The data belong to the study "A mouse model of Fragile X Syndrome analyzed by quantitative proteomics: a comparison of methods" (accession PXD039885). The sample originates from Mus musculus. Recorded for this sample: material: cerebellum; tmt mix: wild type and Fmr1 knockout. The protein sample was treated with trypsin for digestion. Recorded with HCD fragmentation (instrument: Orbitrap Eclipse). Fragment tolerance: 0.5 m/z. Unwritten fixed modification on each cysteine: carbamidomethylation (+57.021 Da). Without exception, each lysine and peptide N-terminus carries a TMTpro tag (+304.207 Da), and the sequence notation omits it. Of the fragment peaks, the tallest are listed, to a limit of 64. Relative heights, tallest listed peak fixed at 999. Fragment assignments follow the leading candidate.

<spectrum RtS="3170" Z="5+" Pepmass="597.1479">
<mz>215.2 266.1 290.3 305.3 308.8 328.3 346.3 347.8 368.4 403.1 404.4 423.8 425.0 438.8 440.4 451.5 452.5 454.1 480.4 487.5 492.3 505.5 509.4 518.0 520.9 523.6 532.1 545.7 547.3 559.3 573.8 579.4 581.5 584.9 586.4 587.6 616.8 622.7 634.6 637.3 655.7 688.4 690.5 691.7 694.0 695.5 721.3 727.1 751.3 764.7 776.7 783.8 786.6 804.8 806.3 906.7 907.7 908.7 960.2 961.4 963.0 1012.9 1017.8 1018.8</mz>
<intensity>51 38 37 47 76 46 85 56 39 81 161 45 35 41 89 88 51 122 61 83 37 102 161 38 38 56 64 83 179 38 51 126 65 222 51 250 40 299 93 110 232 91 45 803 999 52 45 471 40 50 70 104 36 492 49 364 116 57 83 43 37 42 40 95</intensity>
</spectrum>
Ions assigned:
451.5	y1 +K
584.9	y9+++
622.7	y10+++ +I
655.7	y11+++ +V
694.0	y12+++ +D
727.1	y13+++ +V
783.8	y15+++ +GL
404.4	b1 +V
505.5	b2 +T
634.6	b3 +E
691.7	b4 +G
804.8	b5 +L
403.1	b5++
1018.8	b7 +VD
487.5	b2-H2O
786.6	b5-H2O
Proposed sequence: VTEGLVDVILYHQPDDKK (0.95)
PTMs: only the fixed ones; Chemical formula: C117[13C]21H224N26[15N]6O39; Share of listed intensity explained: 55%; Backbone bonds with an ion: 10 of 17; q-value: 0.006; Protein: Heterogeneous nuclear ribonucleoprotein Q (Hnrnpr, Q8VHM5)